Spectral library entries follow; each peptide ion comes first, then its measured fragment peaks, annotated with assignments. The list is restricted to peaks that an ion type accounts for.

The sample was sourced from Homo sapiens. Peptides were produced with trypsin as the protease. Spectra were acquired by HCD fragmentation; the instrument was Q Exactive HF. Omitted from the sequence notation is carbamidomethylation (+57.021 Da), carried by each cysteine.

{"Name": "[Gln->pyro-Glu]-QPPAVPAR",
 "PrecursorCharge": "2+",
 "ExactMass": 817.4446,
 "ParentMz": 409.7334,
 "msms": {"70.066": [76, "imm. P"], "72.082": [100, "imm. V"], "84.045": [10, "a1"], "101.072": [6, "imm. Q"], "141.103": [16, "int. PA-CO"], "143.119": [10, "int. AV-CO"], "169.098": [39, "int. PA"], "171.113": [2, "int. AV"], "175.120": [26, "y1"], "181.098": [21, "a2"], "197.129": [3, "int. VP"], "209.093": [28, "b2"], "278.151": [3, "a3"], "305.688": [17, "y6²⁺"], "326.185": [7, "y3-NH3"], "343.211": [61, "y3"], "349.191": [4, "a4"], "377.182": [7, "b4"], "442.279": [13, "y4"], "513.315": [14, "y5"], "610.370": [24, "y6"]}}
P(correct): 99%

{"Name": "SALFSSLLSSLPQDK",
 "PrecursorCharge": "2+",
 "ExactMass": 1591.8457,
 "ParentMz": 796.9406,
 "msms": {"120.081": [64, "imm. F"], "129.103": [28, "y1-H2O"], "147.114": [23, "y1"], "159.075": [11, "b2"], "272.162": [41, "b3"], "487.254": [100, "y4"], "579.311": [14, "y11-NH3²⁺"], "600.328": [19, "y5"], "687.364": [14, "y6"], "774.408": [40, "y7"], "887.492": [29, "y8"], "888.484": [14, "b9-H2O"], "1000.550": [12, "y9"], "1174.640": [23, "y11"]}}
P(correct): 99%